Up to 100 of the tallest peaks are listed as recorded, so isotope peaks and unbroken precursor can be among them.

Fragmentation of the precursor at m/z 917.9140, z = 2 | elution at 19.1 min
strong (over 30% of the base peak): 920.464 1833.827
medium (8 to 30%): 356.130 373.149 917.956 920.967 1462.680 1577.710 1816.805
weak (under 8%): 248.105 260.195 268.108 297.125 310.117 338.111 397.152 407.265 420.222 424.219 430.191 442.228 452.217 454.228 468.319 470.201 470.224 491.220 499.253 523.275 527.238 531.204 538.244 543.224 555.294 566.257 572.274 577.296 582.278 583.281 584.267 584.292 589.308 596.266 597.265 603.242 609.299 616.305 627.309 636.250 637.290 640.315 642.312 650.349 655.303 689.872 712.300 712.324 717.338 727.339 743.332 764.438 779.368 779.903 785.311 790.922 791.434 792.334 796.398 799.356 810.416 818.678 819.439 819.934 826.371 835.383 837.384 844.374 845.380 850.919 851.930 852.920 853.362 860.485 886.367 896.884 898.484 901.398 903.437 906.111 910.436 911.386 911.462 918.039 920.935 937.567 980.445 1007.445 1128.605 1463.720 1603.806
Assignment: WADPIGSTYTFGDNYK
Confidence: 0.99
Elemental formula: C85H115N19O27
Calculated monoisotopic mass: 1833.8210 Da
Bonds covered: 11 of 15
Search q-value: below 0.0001
Source protein: Apoptosis-inducing factor 1 (AIF1, P52923)
Position in protein: 109-124
Order not shown by the fragments: W1-A2, G12-D13, N14-K16
Peak assignments:
373.149 b3
424.219 y3
470.201 b4
555.294 a5
583.281 b5
596.266 y5
597.265 y5+i
640.315 b6
727.339 b7
743.332 y6
826.371 y7-H2O
844.374 y7
845.380 y7+i
1007.445 y8
1462.680 y13
1577.710 y14

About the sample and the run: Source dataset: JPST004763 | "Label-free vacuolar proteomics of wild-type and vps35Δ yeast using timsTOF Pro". The sample was obtained from Saccharomyces cerevisiae. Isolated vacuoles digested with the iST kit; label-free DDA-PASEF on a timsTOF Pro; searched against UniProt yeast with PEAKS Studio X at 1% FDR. Conditions of this sample: strain: BY4741; material: isolated vacuoles; genotype: vps35 deletion; time: stationary phase. Cleavage enzyme: trypsin. The data come from timsTOF Pro.